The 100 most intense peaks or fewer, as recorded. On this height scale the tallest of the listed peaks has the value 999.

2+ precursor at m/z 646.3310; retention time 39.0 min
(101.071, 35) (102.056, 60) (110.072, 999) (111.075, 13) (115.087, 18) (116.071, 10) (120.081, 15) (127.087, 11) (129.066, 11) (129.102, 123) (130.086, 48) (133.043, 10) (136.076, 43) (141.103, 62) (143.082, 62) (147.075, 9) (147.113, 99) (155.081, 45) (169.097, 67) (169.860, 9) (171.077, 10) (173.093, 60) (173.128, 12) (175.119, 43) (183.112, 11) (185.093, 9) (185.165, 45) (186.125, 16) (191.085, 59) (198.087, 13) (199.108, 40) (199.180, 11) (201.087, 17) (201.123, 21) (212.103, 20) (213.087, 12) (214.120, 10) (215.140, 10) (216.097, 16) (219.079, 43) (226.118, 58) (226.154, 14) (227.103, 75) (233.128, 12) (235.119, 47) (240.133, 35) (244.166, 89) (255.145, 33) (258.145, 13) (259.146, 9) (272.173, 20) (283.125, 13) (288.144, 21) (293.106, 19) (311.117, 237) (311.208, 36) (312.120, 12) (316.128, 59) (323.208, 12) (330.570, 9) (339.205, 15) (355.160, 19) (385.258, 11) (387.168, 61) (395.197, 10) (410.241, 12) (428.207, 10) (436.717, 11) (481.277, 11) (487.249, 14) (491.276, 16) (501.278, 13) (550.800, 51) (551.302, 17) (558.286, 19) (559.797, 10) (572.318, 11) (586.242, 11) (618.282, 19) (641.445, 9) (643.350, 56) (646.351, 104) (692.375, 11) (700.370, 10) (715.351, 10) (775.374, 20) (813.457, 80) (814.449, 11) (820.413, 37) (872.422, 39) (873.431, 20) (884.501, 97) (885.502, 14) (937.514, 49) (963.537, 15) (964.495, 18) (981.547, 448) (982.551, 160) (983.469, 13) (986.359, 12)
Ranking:
1. (+42.01)-MHPAGLAAAGTPR - 99%
PTMs: acetylation on the N-terminus | Monoisotopic mass: 1290.6503 Da | Intensity explained: 61% | Bonds covered: 8 of 12 | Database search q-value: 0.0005 | Protein's organism: Felis catus | Precursor neutral mass: 1290.647 Da
Peak labels:
101.071	AG-28 internal
110.072	Imm-H
111.075	Imm-H 13C
115.087	AA-28 internal
129.066	AG internal
141.103	PA-28 internal
143.082	AA internal
169.097	PA internal
175.119	y1
199.108	TP internal
214.120	AAA internal
226.118	PAG internal
235.119	HP internal
255.145	y2-17
272.173	y2
283.125	a2
293.106	b2-18
311.117	b2
312.120	b2 13C
339.205	PAGL internal
410.241	PAGLA internal
481.277	PAGLAA internal
491.276	y11^2+
501.278	y5
550.800	y12-18^2+
551.302	y12-18^2+ 13C
572.318	y6
643.350	y7
813.457	y9
884.501	y10
885.502	y10 13C
963.537	y11-18
981.547	y11
982.551	y11 13C

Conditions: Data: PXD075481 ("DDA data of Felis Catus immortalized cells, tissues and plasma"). The analysed material came from Felis catus. Resource study building a PeptideAtlas of the domestic cat proteome from immortalized feline cell lines, several tissues and serum using DDA proteomics. Tissues come from a single healthy cat, acquired as technical replicate runs; the aim is identification coverage, not comparison between groups. Sample conditions: material: brain tissue; health: healthy. The digestion used trypsin. Setup: Q Exactive HF, HCD.